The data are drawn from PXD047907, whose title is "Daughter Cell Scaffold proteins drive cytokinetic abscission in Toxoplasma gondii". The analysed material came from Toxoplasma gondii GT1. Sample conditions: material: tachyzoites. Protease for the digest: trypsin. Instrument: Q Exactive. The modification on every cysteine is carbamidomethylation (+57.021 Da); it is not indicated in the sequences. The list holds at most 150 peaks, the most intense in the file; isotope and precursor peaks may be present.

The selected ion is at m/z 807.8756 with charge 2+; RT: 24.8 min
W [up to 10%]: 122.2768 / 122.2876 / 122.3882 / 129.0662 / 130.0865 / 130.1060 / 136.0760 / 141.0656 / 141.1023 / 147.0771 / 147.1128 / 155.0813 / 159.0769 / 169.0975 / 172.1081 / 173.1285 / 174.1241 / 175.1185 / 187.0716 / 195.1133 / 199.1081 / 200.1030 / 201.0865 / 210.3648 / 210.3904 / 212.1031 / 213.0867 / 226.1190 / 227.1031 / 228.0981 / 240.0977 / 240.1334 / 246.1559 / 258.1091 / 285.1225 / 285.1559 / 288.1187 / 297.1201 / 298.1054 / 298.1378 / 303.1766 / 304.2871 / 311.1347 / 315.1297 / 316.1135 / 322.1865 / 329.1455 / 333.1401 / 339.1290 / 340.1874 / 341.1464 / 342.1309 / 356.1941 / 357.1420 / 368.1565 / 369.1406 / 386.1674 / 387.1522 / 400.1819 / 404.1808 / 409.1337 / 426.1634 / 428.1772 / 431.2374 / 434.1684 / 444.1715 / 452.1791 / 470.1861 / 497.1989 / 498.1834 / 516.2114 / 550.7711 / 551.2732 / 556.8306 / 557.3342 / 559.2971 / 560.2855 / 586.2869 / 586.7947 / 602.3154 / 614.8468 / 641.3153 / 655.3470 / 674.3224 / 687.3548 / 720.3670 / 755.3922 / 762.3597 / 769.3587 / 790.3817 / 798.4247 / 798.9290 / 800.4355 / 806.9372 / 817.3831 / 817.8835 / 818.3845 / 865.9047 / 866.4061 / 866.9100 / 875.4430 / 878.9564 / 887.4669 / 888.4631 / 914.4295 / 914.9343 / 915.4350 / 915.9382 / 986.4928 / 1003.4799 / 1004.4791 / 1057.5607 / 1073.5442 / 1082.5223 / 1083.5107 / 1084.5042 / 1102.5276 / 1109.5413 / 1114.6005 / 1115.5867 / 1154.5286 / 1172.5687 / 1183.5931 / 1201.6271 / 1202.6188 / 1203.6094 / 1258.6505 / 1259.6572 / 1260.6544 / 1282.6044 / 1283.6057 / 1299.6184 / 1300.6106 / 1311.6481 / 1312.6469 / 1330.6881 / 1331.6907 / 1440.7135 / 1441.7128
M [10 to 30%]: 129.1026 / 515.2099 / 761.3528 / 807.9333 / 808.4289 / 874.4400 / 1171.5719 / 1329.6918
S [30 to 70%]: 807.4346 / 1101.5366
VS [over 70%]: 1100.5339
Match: DAEQAPELSNENAAR
ID confidence: confident
Mods: none; Formula: C64H103N21O28; Precursor mass error: +5.3 ppm; Share of listed intensity explained: 53%; Backbone bonds with an ion: 12 of 14; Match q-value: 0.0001; Organism: Toxoplasma gondii
Fragment ions: int(AP-CO) 141.1023 | a2 159.0769 | int(AP) 169.0975 | int(QA-CO) 172.1081 | y1 175.1185 | b2 187.0716 | int(PE-CO) 199.1081 | int(QA) 200.1030 | int(AE) 201.0865 | int(PE) 227.1031 | int(EQ-H2O) 240.0977 | y2 246.1559 | int(EQ) 258.1091 | a3 288.1187 | int(ENA-H2O) 297.1201 | b3-H2O 298.1054 | int(APE) 298.1378 | int(AEQ-H2O) 311.1347 | int(ENA) 315.1297 | b3 316.1135 | int(AEQ) 329.1455 | int(PEL) 340.1874 | int(ENAA) 386.1674 | int(AEQA) 400.1819 | b4-H2O 426.1634 | y4 431.2374 | b4 444.1715 | b5-H2O 497.1989 | b5-NH3 498.1834 | b5 515.2099 | b5 isotope 516.2114 | y10 2+ 550.7711 | y10 2+ isotope 551.2732 | y5 560.2855 | y11 2+ 586.2869 | y12-H2O 2+ 641.3153 | y6 674.3224 | y7 761.3528 | y7 isotope 762.3597 | y8 874.4400 | y8 isotope 875.4430 | y9 1003.4799 | y9 isotope 1004.4791 | y10-H2O 1082.5223 | y10-NH3 1083.5107 | y10 1100.5339 | y10 isotope 1101.5366 | y11 1171.5719 | y11 isotope 1172.5687 | y12-NH3 1282.6044 | y12-NH3 isotope 1283.6057 | y12 1299.6184 | y12 isotope 1300.6106